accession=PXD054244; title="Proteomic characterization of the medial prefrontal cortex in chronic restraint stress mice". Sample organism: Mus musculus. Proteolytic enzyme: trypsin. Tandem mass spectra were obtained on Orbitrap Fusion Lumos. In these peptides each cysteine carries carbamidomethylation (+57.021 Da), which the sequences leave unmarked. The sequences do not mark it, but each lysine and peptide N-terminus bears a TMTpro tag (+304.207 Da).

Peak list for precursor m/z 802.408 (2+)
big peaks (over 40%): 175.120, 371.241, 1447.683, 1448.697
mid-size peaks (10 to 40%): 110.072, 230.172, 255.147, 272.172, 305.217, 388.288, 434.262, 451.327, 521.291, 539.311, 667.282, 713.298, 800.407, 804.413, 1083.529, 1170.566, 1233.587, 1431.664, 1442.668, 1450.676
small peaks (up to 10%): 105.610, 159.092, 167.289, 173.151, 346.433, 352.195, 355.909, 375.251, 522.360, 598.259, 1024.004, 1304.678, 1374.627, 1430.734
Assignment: ESPGEWGADVPR
Confidence in the match: very high, 99%
PTMs: only the fixed ones; Monoisotopic mass: 1602.7963 Da; Backbone bonds with an ion: 6 of 11; Protein match: non-specific serine/threonine protein kinase (Lmtk3, A0A3B2WCD2); Location: 897-908; Organism: Mus musculus; Neutral mass: 1602.801 Da; Stretches of unproven order: P3-E5, W6-D9
Assignments:
ion	m/z
immonium W	159.092
y1	175.120
y2-NH3	255.147
y2	272.172
tag ion	305.217
y3	371.241
b1	434.262
b2	521.291
y7	800.407
b5	804.413
y10	1083.529
y11	1170.566
b9	1233.587